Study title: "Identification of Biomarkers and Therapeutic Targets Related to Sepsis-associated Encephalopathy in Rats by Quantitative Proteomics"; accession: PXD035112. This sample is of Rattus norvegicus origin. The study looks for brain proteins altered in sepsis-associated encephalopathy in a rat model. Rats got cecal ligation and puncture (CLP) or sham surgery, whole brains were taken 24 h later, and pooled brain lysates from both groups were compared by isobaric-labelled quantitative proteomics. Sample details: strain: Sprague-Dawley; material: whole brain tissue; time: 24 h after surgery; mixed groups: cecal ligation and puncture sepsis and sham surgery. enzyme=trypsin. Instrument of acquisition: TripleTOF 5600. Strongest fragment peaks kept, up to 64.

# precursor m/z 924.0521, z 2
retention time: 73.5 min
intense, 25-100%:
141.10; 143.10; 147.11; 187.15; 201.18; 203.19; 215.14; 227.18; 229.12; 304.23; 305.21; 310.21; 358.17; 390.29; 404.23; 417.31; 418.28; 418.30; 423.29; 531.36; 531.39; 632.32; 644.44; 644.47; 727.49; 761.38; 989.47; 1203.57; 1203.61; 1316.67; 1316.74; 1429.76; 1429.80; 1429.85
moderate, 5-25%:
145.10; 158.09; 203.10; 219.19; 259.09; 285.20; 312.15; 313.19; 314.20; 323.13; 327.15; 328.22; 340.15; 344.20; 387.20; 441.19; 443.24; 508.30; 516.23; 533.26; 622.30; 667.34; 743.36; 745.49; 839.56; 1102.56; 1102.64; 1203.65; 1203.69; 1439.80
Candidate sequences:
- (itraq8)-ILITIVEEVETQR, high
PTMs: an iTRAQ 8-plex tag on the N-terminus
Theoretical neutral mass: 1846.0718 Da
Mass error: +9.6 ppm
Observed mass: 1846.090 Da
Order not shown by the fragments: V6-E7, E8-V9, T11-R13
Interpreted peaks: 310.21 = LIT-H2O internal, 328.22 = LIT internal, 387.20 = y3-NH3+, 404.23 = y3+, 418.30 = b1+, 531.39 = b2+, 533.26 = y4+, 644.47 = b3+, 727.49 = b4-H2O+, 743.36 = y6-H2O+, 761.38 = y6+, 989.47 = y8+, 1102.56 = y9+, 1203.61 = y10+, 1429.80 = y12+